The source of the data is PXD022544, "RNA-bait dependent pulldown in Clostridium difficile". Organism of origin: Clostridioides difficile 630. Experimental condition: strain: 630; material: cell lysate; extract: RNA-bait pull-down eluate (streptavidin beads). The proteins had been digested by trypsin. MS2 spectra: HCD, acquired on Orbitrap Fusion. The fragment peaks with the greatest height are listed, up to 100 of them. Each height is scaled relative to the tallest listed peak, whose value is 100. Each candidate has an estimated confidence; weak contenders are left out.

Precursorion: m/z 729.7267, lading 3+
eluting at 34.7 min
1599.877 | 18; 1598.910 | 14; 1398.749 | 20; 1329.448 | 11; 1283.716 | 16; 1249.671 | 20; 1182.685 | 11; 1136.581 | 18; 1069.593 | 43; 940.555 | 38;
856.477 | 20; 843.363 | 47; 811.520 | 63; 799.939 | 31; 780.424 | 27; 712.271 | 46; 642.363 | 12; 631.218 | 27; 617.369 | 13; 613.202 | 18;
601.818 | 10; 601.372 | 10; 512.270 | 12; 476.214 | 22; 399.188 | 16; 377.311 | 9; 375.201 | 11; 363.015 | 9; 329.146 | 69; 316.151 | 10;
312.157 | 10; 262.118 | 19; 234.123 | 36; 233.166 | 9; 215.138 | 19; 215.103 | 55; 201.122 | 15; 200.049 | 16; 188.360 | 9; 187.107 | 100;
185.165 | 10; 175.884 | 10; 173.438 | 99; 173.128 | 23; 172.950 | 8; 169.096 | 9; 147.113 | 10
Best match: DVNFISIDTLEEPLRVQAK (very high, 99%)
Chemical formula: C97H159N25O32 | Theoretical neutral mass: 2186.1583 Da | Precursor mass error: -0.0 ppm | Source protein: tRNA-specific 2-thiouridylase MnmA (mnmA, Q18BE2) | Species: Clostridioides difficile | Stretches of unproven order: D1-V2, S6-I7, P13-L14, R15-A18
Peak labels: 147.113 [y1] | 187.107 [a2] | 201.122 [y2-NH3] | 215.103 [b2] | 215.138 [TL internal] | 234.123 [NF-CO internal] | 262.118 [NF internal] | 316.151 [SID internal] | 329.146 [b3] | 375.201 [NFI internal] | 476.214 [b4] | 601.372 [y5] | 642.363 [y11++] | 799.939 [y14++] | 811.520 [y7] | 856.477 [y15++] | 940.555 [y8] | 1069.593 [y9] | 1182.685 [y10] | 1283.716 [y11] | 1398.749 [y12]